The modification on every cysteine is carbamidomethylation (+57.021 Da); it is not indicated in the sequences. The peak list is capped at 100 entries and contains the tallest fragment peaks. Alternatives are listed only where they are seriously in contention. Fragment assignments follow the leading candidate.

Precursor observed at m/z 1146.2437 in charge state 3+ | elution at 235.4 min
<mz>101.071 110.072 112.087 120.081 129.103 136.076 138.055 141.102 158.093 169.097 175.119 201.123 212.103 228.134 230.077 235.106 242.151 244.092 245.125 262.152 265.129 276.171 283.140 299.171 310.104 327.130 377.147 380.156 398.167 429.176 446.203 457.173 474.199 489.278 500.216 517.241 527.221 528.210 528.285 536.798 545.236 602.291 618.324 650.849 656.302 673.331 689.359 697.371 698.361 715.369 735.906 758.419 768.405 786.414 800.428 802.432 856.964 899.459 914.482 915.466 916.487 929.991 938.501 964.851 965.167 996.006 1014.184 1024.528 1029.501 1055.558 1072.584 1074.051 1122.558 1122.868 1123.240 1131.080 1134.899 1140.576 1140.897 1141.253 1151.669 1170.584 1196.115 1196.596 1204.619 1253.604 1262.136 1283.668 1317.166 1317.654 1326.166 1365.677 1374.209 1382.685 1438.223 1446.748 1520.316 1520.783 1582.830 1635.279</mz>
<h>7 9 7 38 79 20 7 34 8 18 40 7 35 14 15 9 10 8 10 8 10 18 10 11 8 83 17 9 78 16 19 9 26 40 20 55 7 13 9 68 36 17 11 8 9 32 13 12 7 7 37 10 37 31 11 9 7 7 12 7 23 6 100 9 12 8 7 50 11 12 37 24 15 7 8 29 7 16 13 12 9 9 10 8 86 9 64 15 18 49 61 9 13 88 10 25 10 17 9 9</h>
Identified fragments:
175.119: y1
262.152: y2
489.278: y4
618.324: y5
689.359: y6
916.487: y8
1072.584: y9
536.798: y9²⁺
650.849: y11²⁺
735.906: y13²⁺
800.428: y14²⁺
856.964: y15²⁺
938.501: y16²⁺
996.006: y17²⁺
1024.528: y18²⁺
1074.051: y19²⁺
1131.080: y20²⁺
1204.619: y21²⁺
1262.136: y22²⁺
1326.166: y23²⁺
1446.748: y25²⁺
169.097: b2
283.140: b3
398.167: b4
545.236: b5
673.331: b6
786.414: b7
914.482: b8
1029.501: b9
158.093: y1-NH3
245.125: y2-NH3
899.459: y8-NH3
1055.558: y9-NH3
528.285: y9-NH3²⁺
1170.584: y10-NH3
1283.668: y11-NH3
1582.830: y14-NH3
929.991: y16-NH3²⁺
1122.558: y20-NH3²⁺
1196.115: y21-NH3²⁺
1253.604: y22-NH3²⁺
1317.166: y23-H2O²⁺
1317.654: y23-NH3²⁺
1438.223: y25-NH3²⁺
265.129: b3-H2O
380.156: b4-H2O
527.221: b5-H2O
528.210: b5-NH3
656.302: b6-NH3
768.405: b7-H2O
1365.677: b24-H2O²⁺
141.102: a2
517.241: a5
758.419: a7
1140.576: prec-NH3³⁺
201.123: int. IS
212.103: int. PN
228.134: int. NL
230.077: int. ND
242.151: int. LQ
244.092: int. QD
276.171: int. FK
299.171: int. NLA
327.130: int. PND
377.147: int. NDF
474.199: int. PNDF
602.291: int. PNDFK
101.071: immonium Q
112.087: immonium R-NH3
120.081: immonium F
136.076: immonium Y
First choice: APNDFKLQDFNVGDYIEAVLDRNLAENISR
Assignment confidence: 0.99
Precursor mass error: +1.0 ppm | Bonds covered: 24 of 29 | Protein's organism: Homo sapiens | Precursor neutral mass: 3435.709 Da | Residues the ladder does not order: A1-P2, A18-V19, L20-D21, N23-L24, N27-I28

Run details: The sample under study is from Homo sapiens. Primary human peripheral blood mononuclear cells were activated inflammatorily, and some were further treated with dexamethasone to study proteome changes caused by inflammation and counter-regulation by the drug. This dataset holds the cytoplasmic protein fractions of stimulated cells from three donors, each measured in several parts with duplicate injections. Enzyme used for proteolysis: trypsin. Peptides were fragmented with HCD.